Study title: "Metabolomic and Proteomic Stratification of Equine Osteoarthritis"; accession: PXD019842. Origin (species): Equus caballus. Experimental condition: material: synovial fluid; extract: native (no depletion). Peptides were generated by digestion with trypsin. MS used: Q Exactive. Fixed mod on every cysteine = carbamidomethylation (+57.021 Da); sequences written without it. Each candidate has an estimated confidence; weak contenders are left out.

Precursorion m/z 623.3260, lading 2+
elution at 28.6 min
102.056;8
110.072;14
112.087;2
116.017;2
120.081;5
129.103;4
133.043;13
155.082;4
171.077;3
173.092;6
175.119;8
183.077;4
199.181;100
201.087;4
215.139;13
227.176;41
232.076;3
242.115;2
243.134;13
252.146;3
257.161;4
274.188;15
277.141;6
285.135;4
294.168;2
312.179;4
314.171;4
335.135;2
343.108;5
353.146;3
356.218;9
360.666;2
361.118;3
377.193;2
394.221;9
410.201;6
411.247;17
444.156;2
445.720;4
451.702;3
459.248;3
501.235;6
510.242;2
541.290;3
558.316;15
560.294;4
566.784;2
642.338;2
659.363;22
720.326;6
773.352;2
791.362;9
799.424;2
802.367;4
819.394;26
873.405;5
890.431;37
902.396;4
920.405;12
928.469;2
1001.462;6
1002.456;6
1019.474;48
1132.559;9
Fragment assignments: 199.181 is a2, 1019.474 is y8, 227.176 is b2, 890.431 is y7, 819.394 is y6, 659.363 is y5, 411.247 is y3, 274.188 is y2, 558.316 is y4, 110.072 is immonium H, 243.134 is internal LE, 215.139 is internal LE-CO, 133.043 is immonium C(cam), 394.221 is y3-NH3, 1132.559 is y9, 356.218 is b3, 102.056 is immonium E, 1002.456 is y8-NH3, 1001.462 is y8-H2O, 173.092 is internal EA-CO, 410.201 is y6(2+), 501.235 is y8-H2O(2+), 873.405 is y7-NH3, 120.081 is immonium F, 343.108 is internal EAC-H2O, 285.135 is internal FH, 314.171 is internal LEA, 257.161 is y2-NH3, 201.087 is internal EA, 445.720 is y7(2+), 802.367 is y6-NH3, 183.077 is internal EA-H2O, 361.118 is internal EAC, 541.290 is y4-NH3, 232.076 is internal AC, 294.168 is internal HR, 510.242 is y8(2+), 566.784 is y9(2+), 642.338 is y5-NH3, 112.087 is immonium R-NH3
Assignment: LLEACTFHRV
Estimated confidence: almost certain, 99%
Other candidates: nothing close
Share of listed intensity explained: 84%
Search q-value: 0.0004
Measured neutral mass: 1244.637 Da
Residues whose order the peaks leave open: R9-V10